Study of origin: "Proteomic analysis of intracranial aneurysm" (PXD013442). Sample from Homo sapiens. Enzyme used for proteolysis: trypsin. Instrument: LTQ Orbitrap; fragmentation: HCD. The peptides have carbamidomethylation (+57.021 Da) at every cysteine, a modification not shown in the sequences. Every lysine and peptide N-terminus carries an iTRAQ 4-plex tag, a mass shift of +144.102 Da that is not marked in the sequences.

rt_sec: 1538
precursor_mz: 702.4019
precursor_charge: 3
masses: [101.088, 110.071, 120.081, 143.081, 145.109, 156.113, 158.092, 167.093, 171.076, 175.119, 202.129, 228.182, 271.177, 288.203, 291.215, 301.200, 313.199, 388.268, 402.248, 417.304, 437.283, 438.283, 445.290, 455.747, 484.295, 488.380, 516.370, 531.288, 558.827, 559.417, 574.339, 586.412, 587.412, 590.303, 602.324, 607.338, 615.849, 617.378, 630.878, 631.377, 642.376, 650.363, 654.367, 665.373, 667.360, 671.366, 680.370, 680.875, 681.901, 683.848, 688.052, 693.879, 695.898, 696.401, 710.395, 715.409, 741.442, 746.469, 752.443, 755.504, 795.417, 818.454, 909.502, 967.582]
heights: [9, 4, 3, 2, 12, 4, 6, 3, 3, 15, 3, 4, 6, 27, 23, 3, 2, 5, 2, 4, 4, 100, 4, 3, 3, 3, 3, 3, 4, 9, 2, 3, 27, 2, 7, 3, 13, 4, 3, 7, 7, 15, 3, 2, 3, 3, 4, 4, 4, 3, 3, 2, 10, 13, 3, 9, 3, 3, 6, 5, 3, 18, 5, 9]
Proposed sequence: KVTEENKELANELR (almost certain, 99%)
Mods: only the fixed ones; Calculated monoisotopic mass: 2104.1854 Da; Precursor error: -0.7 ppm; Share of listed intensity explained: 35%; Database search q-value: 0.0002; Protein match: Thrombospondin-1 (THBS1, P07996); Location: 300-313; Organism: Homo sapiens; Measured neutral mass: 2104.184 Da; Order taken from the database: T3-E4, N11-E12
Peaks accounted for:
y1	175.12
y2	288.20
y4	531.29
y5	602.32
y6	715.41
y8++	558.83
y9++	615.85
y10++	680.37
y12++	795.42
b1	417.30
b2	516.37
b4	746.47
b7++	631.38
b8++	695.90
b9++	752.44
b12++	909.50
y1-NH3	158.09
y2-NH3	271.18
y9-NH3++	607.34
y10-H2O++	671.37
a2	488.38
prec-H2O+++	696.40
whole tag	145.11
y10++ iso1	680.88